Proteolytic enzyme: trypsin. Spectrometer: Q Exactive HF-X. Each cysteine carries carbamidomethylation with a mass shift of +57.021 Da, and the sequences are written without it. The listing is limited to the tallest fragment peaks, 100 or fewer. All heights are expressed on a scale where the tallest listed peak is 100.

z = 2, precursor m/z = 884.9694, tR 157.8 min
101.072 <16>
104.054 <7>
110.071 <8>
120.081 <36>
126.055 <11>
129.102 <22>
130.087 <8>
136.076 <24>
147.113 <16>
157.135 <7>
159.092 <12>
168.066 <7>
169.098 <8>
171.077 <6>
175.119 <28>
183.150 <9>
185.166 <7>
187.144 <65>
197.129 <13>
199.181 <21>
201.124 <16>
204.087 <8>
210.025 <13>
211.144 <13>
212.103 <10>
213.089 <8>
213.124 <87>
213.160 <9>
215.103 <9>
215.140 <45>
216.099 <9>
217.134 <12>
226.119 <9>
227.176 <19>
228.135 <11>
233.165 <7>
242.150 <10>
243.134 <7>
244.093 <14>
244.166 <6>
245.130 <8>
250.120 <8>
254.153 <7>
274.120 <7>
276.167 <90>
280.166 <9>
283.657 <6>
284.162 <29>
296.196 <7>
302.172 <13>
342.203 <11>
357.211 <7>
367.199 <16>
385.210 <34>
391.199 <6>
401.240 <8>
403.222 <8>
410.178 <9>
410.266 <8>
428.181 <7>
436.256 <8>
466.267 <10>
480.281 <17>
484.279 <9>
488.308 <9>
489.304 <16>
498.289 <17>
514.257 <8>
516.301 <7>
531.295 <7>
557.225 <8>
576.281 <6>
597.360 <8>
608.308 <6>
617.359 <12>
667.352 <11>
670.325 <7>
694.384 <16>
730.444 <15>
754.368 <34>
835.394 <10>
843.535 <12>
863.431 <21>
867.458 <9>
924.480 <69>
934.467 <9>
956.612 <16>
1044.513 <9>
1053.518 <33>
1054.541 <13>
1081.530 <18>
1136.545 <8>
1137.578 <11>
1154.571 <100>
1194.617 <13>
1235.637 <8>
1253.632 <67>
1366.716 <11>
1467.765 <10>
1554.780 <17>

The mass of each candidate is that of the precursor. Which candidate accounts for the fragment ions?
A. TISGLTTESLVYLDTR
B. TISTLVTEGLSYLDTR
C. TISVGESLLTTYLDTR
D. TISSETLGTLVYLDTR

Option B: TISTLVTEGLSYLDTR. Ion types: b and y; matched: 8 for A, 17 for B, 9 for C and 8 for D.

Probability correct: 99%
Annotation:
mz,ion
175.12,y1 +R
276.17,y2 +T
391.20,y3 +D
667.35,y5 +YL
754.37,y6 +S
867.46,y7 +L
924.48,y8 +G
1053.52,y9 +E
1154.57,y10 +T
1253.63,y11 +V
1366.72,y12 +L
1467.77,y13 +T
1554.78,y14 +S
215.14,b2 +TI
302.17,b3 +S
403.22,b4 +T
516.30,b5 +L
1136.55,y10-H2O
1235.64,y11-H2O
197.13,b2-H2O
284.16,b3-H2O
385.21,b4-H2O
498.29,b5-H2O
597.36,b6-H2O
187.14,a2
488.31,a5
185.17,int. LV-CO
201.12,int. IS
213.16,int. LV
401.24,int. STLV
136.08,immonium Y